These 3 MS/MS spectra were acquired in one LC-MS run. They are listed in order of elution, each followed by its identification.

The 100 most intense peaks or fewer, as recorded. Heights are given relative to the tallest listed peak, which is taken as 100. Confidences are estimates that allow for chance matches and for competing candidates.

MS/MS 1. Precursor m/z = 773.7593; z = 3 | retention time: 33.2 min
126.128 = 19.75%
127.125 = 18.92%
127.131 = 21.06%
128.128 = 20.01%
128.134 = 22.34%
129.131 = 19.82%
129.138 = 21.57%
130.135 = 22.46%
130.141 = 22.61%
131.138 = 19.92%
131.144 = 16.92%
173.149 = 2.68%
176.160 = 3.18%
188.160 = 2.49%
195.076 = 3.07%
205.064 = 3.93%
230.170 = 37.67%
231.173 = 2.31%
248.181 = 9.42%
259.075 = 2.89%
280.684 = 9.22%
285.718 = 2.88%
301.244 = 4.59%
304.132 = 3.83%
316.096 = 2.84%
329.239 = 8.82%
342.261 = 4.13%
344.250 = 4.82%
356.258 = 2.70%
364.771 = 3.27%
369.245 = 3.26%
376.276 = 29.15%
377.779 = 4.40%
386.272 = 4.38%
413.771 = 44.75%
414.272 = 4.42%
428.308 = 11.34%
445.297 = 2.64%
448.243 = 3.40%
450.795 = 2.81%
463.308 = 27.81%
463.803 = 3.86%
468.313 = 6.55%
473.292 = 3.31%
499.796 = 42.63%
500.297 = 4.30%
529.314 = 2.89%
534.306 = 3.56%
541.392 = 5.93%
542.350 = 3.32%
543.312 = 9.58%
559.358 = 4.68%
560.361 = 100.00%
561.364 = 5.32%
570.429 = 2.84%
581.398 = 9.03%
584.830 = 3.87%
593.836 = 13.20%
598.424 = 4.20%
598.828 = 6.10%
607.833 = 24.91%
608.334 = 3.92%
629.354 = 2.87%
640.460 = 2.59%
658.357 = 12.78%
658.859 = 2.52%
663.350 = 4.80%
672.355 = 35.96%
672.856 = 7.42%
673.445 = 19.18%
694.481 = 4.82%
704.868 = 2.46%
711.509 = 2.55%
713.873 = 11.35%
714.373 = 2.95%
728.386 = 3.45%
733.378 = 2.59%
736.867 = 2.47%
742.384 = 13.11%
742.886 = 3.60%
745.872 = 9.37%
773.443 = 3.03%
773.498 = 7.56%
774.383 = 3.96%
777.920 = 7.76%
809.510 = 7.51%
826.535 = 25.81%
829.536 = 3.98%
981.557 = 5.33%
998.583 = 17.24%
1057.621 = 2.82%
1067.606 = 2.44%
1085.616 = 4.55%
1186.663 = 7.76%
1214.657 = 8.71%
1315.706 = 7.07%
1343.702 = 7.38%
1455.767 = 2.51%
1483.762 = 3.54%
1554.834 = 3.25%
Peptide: (tmt)-RVILDGDSEEM(ox)GVIPSK(tmt)
Posterior probability: 0.99
Alternatives: none found
PTMs: a TMT 6/10/11-plex tag on the N-terminus, oxidation on M11 and a TMT 6/10/11-plex tag on K17; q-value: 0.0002; Residues whose order the peaks leave open: V2-I3, G6-D7, G12-V13
Assigned peaks:
y1	376.28
y2	463.31
y3	560.36
y3++	280.68
y4	673.45
y6	829.54
b1	386.27
b3	598.42
b4	711.51
b4++	356.26
b5	826.54
b5++	413.77
b7	998.58
b7++	499.80
b8	1085.62
b8++	543.31
b9	1214.66
b9++	607.83
b10	1343.70
b10++	672.36
b11++	745.87
y2-H2O	445.30
y3-H2O	542.35
b2-NH3	468.31
b3-NH3	581.40
b4-NH3	694.48
b5-NH3	809.51
b7-NH3	981.56
b8-H2O	1067.61
b8-H2O++	534.31
b9-H2O++	598.83
b10-H2O++	663.35
b11-H2O++	736.87
b12-CH4SO	1483.76
a3	570.43
a8	1057.62
a9	1186.66
a10	1315.71
internal-M(ox)G	205.06
internal-M(ox)GV	304.13
tag ion	230.17
tag reporter	126.13
tag reporter	127.13
tag reporter	127.13
tag reporter	128.13
tag reporter	128.13
tag reporter	129.13
tag reporter	129.14
tag reporter	130.14
tag reporter	130.14
tag reporter	131.14
tag reporter	131.14
tag ion isotope	231.17
b5++ isotope	414.27
b7++ isotope	500.30
y3 isotope	561.36
b9++ isotope	608.33
b10++ isotope	672.86

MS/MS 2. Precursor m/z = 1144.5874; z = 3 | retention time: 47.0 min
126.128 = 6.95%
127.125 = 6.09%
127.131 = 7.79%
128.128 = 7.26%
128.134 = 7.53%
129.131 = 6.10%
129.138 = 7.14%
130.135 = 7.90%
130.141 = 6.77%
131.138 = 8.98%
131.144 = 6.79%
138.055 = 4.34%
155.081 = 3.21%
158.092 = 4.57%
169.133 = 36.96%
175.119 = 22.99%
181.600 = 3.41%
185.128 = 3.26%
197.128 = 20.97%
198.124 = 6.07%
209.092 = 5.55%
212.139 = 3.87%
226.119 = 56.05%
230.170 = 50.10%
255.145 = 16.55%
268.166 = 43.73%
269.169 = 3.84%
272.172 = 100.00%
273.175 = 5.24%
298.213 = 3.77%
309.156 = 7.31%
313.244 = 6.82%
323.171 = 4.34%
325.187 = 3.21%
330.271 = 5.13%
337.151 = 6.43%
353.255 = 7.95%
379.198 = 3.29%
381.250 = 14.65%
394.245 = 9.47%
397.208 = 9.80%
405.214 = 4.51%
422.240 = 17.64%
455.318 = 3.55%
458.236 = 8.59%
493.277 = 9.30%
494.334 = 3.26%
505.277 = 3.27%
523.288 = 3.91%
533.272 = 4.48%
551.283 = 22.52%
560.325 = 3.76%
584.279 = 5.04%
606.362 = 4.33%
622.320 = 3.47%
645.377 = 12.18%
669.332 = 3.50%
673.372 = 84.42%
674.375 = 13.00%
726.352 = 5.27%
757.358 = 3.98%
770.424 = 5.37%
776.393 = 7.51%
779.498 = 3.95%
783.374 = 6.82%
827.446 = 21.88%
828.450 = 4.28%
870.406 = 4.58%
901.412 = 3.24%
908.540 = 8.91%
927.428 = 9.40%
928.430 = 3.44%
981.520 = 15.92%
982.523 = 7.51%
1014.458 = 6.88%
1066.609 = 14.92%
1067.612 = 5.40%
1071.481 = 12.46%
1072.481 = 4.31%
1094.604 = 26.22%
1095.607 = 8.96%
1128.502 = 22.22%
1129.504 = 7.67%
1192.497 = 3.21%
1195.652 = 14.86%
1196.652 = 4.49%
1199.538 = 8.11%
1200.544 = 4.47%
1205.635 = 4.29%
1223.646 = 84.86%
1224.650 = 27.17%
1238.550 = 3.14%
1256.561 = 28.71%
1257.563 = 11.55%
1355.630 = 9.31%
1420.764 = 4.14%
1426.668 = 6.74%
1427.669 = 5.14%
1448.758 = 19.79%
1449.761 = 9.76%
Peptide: (ac)-ASDK(tmt)PGPGLEPQPVALLAVGAGGSGSGGGAM(ox)GEPR
Posterior probability: 0.90
Alternatives: none found
PTMs: acetylation on the N-terminus, a TMT 6/10/11-plex tag on K4 and oxidation on M31; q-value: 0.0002; Residues whose order the peaks leave open: A1-K4, P7-G8, P11-Q12, P13-A21, G22-M31, G32-E33
Assigned peaks:
y1	175.12
y2	272.17
y4	458.24
y14	1192.50
b4	673.37
b5	770.42
b6	827.45
b8	981.52
b9	1094.60
b10	1223.65
b12	1448.76
y1-NH3	158.09
y2-NH3	255.15
y7-CH4SO	669.33
y8-CH4SO	726.35
y9-CH4SO	783.37
y10-CH4SO	870.41
y11-CH4SO	927.43
y12-CH4SO	1014.46
y13-CH4SO	1071.48
y14-CH4SO	1128.50
y15-CH4SO	1199.54
y16-CH4SO	1256.56
y17-CH4SO	1355.63
y18-CH4SO	1426.67
b10-H2O	1205.64
a4	645.38
a9	1066.61
a10	1195.65
a12	1420.76
internal-PGL	268.17
internal-ALL	298.21
internal-PGPG	309.16
internal-PQP	323.17
internal-QPV	325.19
internal-PVAL	381.25
internal-PGLE	397.21
internal-PQPV	422.24
internal-PQPVA	493.28
internal-PVALL	494.33
internal-PGPGLE	551.28
internal-SDK(tmt)	560.33
internal-PQPVAL	606.36
internal-PGLEPQ	622.32
tag ion	230.17
tag reporter	126.13
tag reporter	127.13
tag reporter	127.13
tag reporter	128.13
tag reporter	128.13
tag reporter	129.13
tag reporter	129.14
tag reporter	130.14
tag reporter	130.14
tag reporter	131.14
tag reporter	131.14
internal-PGL isotope	269.17
y2 isotope	273.18
b4 isotope	674.38
b6 isotope	828.45
y11-CH4SO isotope	928.43
b8 isotope	982.52
a9 isotope	1067.61
y13-CH4SO isotope	1072.48
b9 isotope	1095.61
y14-CH4SO isotope	1129.50
a10 isotope	1196.65
y15-CH4SO isotope	1200.54
b10 isotope	1224.65
y16-CH4SO isotope	1257.56
y18-CH4SO isotope	1427.67
b12 isotope	1449.76

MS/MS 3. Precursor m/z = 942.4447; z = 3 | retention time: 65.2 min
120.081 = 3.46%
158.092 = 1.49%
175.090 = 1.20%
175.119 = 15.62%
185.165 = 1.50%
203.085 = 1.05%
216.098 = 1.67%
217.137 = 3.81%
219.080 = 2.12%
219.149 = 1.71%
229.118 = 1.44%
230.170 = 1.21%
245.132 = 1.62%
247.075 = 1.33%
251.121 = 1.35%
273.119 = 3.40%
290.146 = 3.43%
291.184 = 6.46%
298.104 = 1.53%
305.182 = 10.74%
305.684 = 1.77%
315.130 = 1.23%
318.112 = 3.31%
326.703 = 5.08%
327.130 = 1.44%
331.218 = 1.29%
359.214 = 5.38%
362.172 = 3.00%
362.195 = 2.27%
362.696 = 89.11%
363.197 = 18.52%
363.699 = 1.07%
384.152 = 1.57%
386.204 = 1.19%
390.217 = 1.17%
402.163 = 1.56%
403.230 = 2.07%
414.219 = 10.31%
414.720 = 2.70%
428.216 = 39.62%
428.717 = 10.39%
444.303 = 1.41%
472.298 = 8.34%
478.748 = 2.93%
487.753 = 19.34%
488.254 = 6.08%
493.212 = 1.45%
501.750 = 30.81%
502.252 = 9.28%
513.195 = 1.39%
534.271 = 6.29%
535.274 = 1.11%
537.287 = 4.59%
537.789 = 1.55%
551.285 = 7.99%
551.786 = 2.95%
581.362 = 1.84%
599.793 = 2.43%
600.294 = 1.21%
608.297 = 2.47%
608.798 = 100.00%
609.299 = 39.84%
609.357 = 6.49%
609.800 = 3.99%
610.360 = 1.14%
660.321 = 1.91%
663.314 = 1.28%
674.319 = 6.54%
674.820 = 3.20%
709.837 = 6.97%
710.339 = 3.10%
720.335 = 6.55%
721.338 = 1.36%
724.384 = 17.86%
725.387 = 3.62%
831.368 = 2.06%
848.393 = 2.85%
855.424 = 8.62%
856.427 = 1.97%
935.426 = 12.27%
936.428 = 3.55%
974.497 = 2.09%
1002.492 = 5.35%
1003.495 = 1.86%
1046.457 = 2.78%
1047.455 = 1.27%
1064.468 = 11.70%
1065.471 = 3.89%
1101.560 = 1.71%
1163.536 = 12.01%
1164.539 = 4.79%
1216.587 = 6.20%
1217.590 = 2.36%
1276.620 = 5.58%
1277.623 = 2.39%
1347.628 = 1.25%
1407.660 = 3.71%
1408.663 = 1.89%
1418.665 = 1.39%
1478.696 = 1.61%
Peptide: (tmt)-ELHDMFVDMAMLVESQGEMIDR
Posterior probability: 0.99
Alternatives: none found
PTMs: a TMT 6/10/11-plex tag on the N-terminus; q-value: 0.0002; Residues whose order the peaks leave open: none
Assigned peaks:
y1	175.12
y2	290.15
y3	403.23
y4	534.27
y5	663.31
y6	720.34
y7	848.39
y8	935.43
y9	1064.47
y10	1163.54
y11	1276.62
y12	1407.66
y13	1478.70
b1	359.21
b2	472.30
b3	609.36
b3++	305.18
b4	724.38
b4++	362.70
b5	855.42
b5++	428.22
b6	1002.49
b6++	501.75
b7	1101.56
b7++	551.29
b8	1216.59
b8++	608.80
b9	1347.63
b9++	674.32
b10	1418.67
b10++	709.84
y1-NH3	158.09
y2-NH3	273.12
y3-NH3	386.20
y7-NH3	831.37
y9-H2O	1046.46
b8-H2O++	599.79
a1	331.22
a2	444.30
a3	581.36
a6	974.50
internal-MA-CO	175.09
internal-MA	203.09
internal-SQ	216.10
internal-ML-CO	217.14
internal-DM-CO	219.08
internal-VE	229.12
internal-ML	245.13
internal-DM	247.08
internal-QGE	315.13
internal-DMA	318.11
internal-FVD	362.17
internal-ESQG	402.16
internal-DMFV	493.21
F immonium	120.08
tag ion	230.17
b3++ isotope	305.68
b4++ isotope	363.20
b4++ 2nd isotope	363.70
b5++ isotope	428.72
b6++ isotope	502.25
y4 isotope	535.27
b7++ isotope	551.79
b8-H2O++ isotope	600.29
b8++ isotope	609.30
b8++ 2nd isotope	609.80
b3 isotope	610.36
b9++ isotope	674.82
b10++ isotope	710.34
y6 isotope	721.34
b4 isotope	725.39
b5 isotope	856.43
y8 isotope	936.43
b6 isotope	1003.50
y9-H2O isotope	1047.46
y9 isotope	1065.47
y10 isotope	1164.54
b8 isotope	1217.59
y11 isotope	1277.62
y12 isotope	1408.66

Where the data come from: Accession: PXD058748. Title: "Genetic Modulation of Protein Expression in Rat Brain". Sample species: Rattus norvegicus. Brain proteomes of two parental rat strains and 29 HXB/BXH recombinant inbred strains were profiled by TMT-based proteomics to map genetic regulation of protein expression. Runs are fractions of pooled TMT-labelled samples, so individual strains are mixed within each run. Sample details: material: whole brain. Proteolysis was carried out with trypsin. Instrument: Orbitrap Fusion (fragmentation by HCD).